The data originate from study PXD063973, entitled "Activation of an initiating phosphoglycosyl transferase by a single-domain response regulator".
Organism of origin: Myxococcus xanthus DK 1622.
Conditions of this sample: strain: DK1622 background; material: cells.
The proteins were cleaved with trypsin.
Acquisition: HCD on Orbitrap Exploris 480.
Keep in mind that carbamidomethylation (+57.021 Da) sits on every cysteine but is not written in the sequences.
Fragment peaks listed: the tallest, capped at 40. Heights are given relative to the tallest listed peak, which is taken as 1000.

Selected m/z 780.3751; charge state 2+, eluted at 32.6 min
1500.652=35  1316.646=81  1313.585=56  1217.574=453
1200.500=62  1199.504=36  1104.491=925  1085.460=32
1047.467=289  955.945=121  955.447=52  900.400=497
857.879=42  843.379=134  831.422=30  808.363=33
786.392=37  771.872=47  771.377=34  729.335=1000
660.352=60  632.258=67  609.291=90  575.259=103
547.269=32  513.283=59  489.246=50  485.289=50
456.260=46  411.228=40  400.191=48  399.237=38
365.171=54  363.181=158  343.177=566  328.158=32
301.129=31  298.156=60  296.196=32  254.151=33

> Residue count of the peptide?
Residue count: 15.

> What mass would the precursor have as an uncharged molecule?
A neutral mass of 1558.736 Da follows from (m/z − 1.00728) × 2.

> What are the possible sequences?
GWVLGFGNPGPDMGR (0.99)

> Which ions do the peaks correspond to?
b_3 = 343.177 | y_3 = 363.181 | y_7++ = 365.171 | internal WVL = 399.237 | b_4 = 456.260 | a_5 = 485.289 | b_5 = 513.283 | y_5 = 575.259 | y_12++ = 609.291 | b_6 = 660.352 | y_7 = 729.335 | precursor-H2O++ = 771.377 | precursor-H2O++ 13C = 771.872 | b_8 = 831.422 | y_8 = 843.379 | y_9 = 900.400 | y_10 = 1047.467 | y_11 = 1104.491 | y_12 = 1217.574 | y_13 = 1316.646

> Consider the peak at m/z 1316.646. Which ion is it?
m/z 1316.646 is assigned as y_13, that is, the last 13 residues (VLGFGNPGPDMGR), charge 1+.

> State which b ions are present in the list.
b3, b4, b5, b6 and b8.

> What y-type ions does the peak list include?
y3, y5, y7, y8, y9, y10, y11, y12 and y13.

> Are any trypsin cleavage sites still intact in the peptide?
Zero missed sites.